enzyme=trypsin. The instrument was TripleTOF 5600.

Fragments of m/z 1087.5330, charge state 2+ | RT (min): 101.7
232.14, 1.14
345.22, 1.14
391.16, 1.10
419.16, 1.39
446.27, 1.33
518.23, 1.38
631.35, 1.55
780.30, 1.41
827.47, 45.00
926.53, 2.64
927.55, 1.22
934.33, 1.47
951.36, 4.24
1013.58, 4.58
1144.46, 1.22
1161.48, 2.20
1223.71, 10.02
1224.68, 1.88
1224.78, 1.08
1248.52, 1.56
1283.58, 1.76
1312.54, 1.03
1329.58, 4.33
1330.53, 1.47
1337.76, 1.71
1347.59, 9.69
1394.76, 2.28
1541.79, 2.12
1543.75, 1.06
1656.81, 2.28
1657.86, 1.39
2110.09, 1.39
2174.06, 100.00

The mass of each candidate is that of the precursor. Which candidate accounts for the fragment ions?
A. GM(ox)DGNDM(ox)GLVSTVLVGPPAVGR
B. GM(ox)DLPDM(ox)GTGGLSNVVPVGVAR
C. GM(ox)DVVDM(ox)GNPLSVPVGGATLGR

GM(ox)DVVDM(ox)GNPLSVPVGGATLGR, candidate C.

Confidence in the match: 0.99
Fragment annotation: y2 (232.14), y3 (345.22), a4 (391.16), b4 (419.16), y4 (446.27), b5 (518.23), y7 (631.35), b7 (780.30), y9 (827.47), y10 (926.53), b9-NH3 (934.33), b9 (951.36), y11 (1013.58), b11-NH3 (1144.46), b11 (1161.48), y13 (1223.71), b12 (1248.52), b13-CH4SO (1283.58), b13-H2O (1329.58), y14 (1337.76), b13 (1347.59), y15 (1394.76), y16 (1541.79), y17 (1656.81), precursor (2174.06)